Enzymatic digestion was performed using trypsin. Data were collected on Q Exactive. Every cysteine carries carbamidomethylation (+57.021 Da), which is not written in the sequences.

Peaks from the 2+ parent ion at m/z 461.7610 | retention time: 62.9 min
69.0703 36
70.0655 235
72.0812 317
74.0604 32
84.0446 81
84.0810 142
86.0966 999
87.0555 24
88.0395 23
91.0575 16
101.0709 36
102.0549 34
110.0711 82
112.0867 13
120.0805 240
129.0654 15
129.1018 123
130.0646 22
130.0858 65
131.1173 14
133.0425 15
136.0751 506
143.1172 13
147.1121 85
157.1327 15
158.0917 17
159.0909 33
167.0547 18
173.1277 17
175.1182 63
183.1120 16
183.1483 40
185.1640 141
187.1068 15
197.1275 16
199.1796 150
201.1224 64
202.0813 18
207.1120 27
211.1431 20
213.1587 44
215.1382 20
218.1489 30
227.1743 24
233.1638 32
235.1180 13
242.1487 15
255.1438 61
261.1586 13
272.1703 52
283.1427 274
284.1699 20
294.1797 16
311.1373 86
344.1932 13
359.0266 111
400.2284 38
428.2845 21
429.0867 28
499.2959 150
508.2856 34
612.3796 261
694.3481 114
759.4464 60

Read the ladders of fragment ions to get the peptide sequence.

Precursor record: m/z 461.7610 | charge 2+ | neutral mass 921.507 Da.

We read the y series from the C-terminus, starting from water plus a proton (19.018):
y1 175.1182: +156.1004 = R
y2 272.1703: +97.0521 = P
y3 400.2284: +128.0581 = Q
y4 499.2959: +99.0675 = V
y5 612.3796: +113.0837 = L/I
y6 759.4464: +147.0668 = F
From the end of the y ladder to the whole peptide (MH+): 163.07 = Y

Matched to YFIVQPR, 921.507 Da calc. Telling L from I takes more than these masses.

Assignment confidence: 0.98
Ion assignments:
ion	m/z
L/I immonium	86.0966
Y immonium	136.0751
V immonium	72.0812
a2	283.1427
y5	612.3796
F immonium	120.0805
P immonium	70.0655
y4	499.2959
int. IV-CO	185.1640
b2	311.1373
Q-NH3 immonium	84.0446
y1	175.1182
y2-NH3	255.1438
y6	759.4464
y2	272.1703
int. IV	213.1587
y3	400.2284
Q immonium	101.0709
int. FI-CO	233.1638
y1-NH3	158.0917
int. FI	261.1586
R-NH3 immonium	112.0867